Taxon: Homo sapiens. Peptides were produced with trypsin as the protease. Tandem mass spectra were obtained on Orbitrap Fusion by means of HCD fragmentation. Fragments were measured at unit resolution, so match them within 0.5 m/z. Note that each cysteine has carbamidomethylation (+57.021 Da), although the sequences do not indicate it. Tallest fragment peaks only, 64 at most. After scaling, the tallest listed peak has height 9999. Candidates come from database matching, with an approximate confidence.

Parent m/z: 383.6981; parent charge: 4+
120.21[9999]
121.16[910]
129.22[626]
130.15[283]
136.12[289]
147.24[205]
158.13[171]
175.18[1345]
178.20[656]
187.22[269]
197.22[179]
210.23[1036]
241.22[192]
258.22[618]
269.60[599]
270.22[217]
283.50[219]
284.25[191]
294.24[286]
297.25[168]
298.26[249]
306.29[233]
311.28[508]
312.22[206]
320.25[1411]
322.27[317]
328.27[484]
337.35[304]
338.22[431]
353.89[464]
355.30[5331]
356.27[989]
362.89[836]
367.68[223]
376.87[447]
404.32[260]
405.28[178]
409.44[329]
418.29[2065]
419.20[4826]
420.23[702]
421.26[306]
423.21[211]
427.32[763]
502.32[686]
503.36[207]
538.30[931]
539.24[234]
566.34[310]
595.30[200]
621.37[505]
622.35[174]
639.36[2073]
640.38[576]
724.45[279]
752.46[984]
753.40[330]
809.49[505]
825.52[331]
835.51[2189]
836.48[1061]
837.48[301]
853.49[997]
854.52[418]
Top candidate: RHEDTLTLFPM[+15.9949]R (99%)
Monoisotopic mass: 1530.7613 Da
Intensity explained: 64%
Cleavages seen: 10 of 11
Source protein: Coagulation factor V (F5, P12259)
Residues: 636-647
Species: Homo sapiens
Neutral mass: 1530.763 Da
Interpreted peaks: imm F = 120.21; a1 = 129.22; y1 = 175.18; y3 2+ = 210.23; b2 = 294.24; b5 2+ = 320.25; y2 = 322.27; b6 2+ = 376.87; b7-H2O 2+ = 418.29; y3 = 419.20; y3 M+1 = 420.23; b3 = 423.21; b7 2+ = 427.32; b4 = 538.30; b4 M+1 = 539.24; y4 = 566.34; b5-H2O = 621.37; b5 = 639.36; b5 M+1 = 640.38; b6 = 752.46; b6 M+1 = 753.40; b7-H2O = 835.51; b7-H2O M+1 = 836.48; b7 = 853.49; b7 M+1 = 854.52